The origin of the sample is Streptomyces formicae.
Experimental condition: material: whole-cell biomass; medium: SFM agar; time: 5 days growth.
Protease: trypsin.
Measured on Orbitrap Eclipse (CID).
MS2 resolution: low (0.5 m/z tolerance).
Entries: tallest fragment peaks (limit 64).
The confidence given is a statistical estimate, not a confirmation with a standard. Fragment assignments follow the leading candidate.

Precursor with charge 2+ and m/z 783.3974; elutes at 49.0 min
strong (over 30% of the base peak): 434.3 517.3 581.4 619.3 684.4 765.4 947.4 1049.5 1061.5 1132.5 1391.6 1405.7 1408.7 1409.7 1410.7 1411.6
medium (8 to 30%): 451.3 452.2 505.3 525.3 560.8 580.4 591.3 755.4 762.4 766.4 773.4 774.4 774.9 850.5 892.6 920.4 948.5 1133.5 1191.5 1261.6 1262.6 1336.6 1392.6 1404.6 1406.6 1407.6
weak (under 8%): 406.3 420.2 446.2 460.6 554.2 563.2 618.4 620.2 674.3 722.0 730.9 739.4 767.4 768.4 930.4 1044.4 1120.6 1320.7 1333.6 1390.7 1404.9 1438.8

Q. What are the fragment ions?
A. 406.3 [a1], 434.3 [b1], 446.2 [y4], 505.3 [b2], 517.3 [y5], 591.3 [a3], 619.3 [b3], 620.2 [b3+i], 755.4 [b5-H2O], 773.4 [b5], 774.4 [p-H2O²⁺], 850.5 [y8], 920.4 [b6], 930.4 [y9-NH3], 947.4 [y9], 948.5 [y9+i], 1044.4 [y10-NH3], 1049.5 [b7], 1061.5 [y10], 1120.6 [b8], 1132.5 [y11], 1133.5 [y11+i], 1191.5 [b9], 1262.6 [b10], 1391.6 [b11], 1392.6 [b11+i]

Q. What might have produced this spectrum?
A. [TMTpro]-EANPGFEAAAER
Confidence: firm
Next best: none found